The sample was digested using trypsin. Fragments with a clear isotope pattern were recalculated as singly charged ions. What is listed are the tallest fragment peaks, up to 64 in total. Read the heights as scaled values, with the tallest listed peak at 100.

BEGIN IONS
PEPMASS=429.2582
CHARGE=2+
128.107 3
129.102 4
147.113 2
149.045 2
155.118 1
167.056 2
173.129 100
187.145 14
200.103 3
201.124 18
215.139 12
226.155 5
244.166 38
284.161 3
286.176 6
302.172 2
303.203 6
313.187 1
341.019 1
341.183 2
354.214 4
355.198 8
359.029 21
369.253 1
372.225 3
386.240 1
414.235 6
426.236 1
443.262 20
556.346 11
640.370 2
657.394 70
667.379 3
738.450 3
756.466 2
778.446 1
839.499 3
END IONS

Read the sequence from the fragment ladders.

The precursor appears at m/z 429.2582 with charge 2+; its neutral mass is 856.502 Da.

The y series is read from the C-terminus and starts from water plus a proton (19.018):
y1 147.113: +128.095 = K
y2 244.166: +97.053 = P
y3 372.225: +128.059 = Q
y4 443.262: +71.037 = A
y5 556.346: +113.084 = L/I
y6 657.394: +101.048 = T
y7 756.466: +99.072 = V
Remaining mass between the last y ion and MH+: 101.04 = T

The b series is read from the N-terminus and starts from a proton (1.007):
b2 201.124: +200.117 = possibly L/I + S, or T + V (order not shown)
b3 302.172: +101.048 = T

The matched peptide reads TVTIAQPK and has a calculated mass of 856.502 Da. The masses do not tell L from I, so that choice is not read from the ladders.

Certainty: confident, 99%
Peak labels:
a2: 173.129
y6: 657.394
y2: 244.166
y4: 443.262
b2: 201.124
int TI-CO: 187.145
int TI: 215.139
y5: 556.346
y3-NH3: 355.198
int TIA: 286.176
int TIAQ: 414.235
y2-H2O: 226.155
y3-H2O: 354.214
y1-H2O: 129.102
int AQ: 200.103
y7-H2O: 738.450
y3: 372.225
b3-H2O: 284.161
b3: 302.172
y6-NH3: 640.370
y1: 147.113
y7: 756.466
y4-NH3: 426.236
int IAQ: 313.187